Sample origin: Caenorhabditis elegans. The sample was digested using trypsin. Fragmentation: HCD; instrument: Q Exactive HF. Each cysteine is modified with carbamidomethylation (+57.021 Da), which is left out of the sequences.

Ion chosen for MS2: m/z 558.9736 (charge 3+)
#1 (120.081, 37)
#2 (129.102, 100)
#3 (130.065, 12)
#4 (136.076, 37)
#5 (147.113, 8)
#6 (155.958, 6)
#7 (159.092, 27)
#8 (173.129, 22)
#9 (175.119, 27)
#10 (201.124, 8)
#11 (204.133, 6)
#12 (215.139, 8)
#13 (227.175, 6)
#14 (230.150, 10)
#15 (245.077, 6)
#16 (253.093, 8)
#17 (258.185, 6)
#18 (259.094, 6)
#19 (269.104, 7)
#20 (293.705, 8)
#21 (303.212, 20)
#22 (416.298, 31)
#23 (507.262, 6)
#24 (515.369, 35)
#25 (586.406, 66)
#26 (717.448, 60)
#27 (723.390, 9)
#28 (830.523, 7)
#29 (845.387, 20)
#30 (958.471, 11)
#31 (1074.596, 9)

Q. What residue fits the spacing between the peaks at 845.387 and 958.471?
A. The distance between the peaks is 113.084, which fits the residue mass of leucine or isoleucine (L/I), 113.084.

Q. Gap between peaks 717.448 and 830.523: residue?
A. Delta = 113.075; match: leucine or isoleucine (L/I) (residue mass 113.084).

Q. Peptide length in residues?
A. Residue count: 14.

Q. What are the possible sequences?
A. TKEELDELMAVIKR
Estimated confidence: 98%
Alternative assignments: n/a

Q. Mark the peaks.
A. [(586.406, "y5+"), (717.448, "y6+"), (515.369, "y4+"), (416.298, "y3+"), (175.119, "y1+"), (303.212, "y2+"), (845.387, "b7+"), (958.471, "b8+"), (230.150, "b2+"), (1074.596, "y9+"), (723.390, "y12++"), (293.705, "y5++"), (830.523, "y7+"), (259.094, "int. EE"), (258.185, "y4++"), (245.077, "int. DE")]

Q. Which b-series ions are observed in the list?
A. b2, b7 and b8.

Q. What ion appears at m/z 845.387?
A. That's b7+ at m/z 845.387, in other words the first 7 residues (TKEELDE), charge 1+.

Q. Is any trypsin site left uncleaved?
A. The number of missed sites is 2: after K2 and K13.